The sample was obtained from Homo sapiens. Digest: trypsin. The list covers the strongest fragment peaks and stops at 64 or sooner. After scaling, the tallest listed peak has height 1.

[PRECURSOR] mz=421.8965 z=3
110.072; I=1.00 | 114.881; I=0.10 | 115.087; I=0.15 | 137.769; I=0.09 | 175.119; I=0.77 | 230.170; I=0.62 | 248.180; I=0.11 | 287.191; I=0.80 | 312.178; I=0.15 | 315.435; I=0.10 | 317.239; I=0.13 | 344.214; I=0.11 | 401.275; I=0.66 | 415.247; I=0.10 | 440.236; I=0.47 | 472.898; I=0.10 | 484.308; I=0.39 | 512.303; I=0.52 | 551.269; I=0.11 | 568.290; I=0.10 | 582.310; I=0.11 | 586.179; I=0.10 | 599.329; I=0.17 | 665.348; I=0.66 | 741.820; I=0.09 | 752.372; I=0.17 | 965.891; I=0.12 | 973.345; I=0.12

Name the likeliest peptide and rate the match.
(tmt)-GPQSPQQHR [99%]

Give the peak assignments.
110.072 is imm H | 175.119 is y(1) | 230.170 is whole tag | 287.191 is b(1) | 312.178 is y(2) | 440.236 is y(3) | 484.308 is a(3) | 512.303 is b(3) | 551.269 is y(4)-17 | 568.290 is y(4) | 582.310 is b(4)-17 | 599.329 is b(4) | 665.348 is y(5) | 752.372 is y(6)

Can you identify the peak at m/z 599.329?
m/z 599.329 is b(4): the first 4 residues (GPQS), charge 1+.

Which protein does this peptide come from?
Transmembrane protein 94 (TMEM94, Q12767), residues 233 to 241.

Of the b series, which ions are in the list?
b1, b3 and b4.